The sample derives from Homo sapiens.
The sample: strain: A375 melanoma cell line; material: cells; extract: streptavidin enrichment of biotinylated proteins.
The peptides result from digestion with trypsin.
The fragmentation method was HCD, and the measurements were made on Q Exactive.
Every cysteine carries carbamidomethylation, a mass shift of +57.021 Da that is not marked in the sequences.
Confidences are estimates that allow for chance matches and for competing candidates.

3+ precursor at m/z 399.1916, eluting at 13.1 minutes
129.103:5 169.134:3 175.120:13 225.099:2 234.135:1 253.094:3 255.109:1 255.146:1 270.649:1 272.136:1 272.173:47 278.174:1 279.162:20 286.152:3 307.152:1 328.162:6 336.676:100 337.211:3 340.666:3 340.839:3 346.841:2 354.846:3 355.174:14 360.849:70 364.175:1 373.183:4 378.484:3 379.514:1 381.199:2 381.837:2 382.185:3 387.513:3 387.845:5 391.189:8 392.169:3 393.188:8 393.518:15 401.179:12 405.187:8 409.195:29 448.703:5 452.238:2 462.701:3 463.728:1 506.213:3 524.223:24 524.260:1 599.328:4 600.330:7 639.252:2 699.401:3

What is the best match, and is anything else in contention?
{"DHRDDREPR": "firm, 99%"}

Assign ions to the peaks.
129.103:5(n/a) 169.134:3(n/a) 175.120:13(y1) 225.099:2(a2) 234.135:1(n/a) 253.094:3(b2) 255.109:1(n/a) 255.146:1(y2-NH3) 270.649:1(y4-NH3 2+) 272.136:1(internal-RD) 272.173:47(y2) 278.174:1(n/a) 279.162:20(y4 2+) 286.152:3(internal-RE) 307.152:1(n/a) 328.162:6(y5-NH3 2+) 336.676:100(y5 2+) 337.211:3(n/a) 340.666:3(n/a) 340.839:3(n/a) 346.841:2(n/a) 354.846:3(n/a) 355.174:14(n/a) 360.849:70(y8 3+) 364.175:1(n/a) 373.183:4(n/a) 378.484:3(n/a) 379.514:1(n/a) 381.199:2(a3) 381.837:2(n/a) 382.185:3(n/a) 387.513:3(n/a) 387.845:5(n/a) 391.189:8(b3-H2O) 392.169:3(b3-NH3) 393.188:8(precursor-H2O 3+) 393.518:15(precursor-NH3 3+) 401.179:12(internal-DRE) 405.187:8(n/a) 409.195:29(b3) 448.703:5(n/a) 452.238:2(n/a) 462.701:3(b7 2+) 463.728:1(y7-NH3 2+) 506.213:3(b4-H2O) 524.223:24(b4) 524.260:1(n/a) 599.328:4(n/a) 600.330:7(n/a) 639.252:2(b5) 699.401:3(n/a)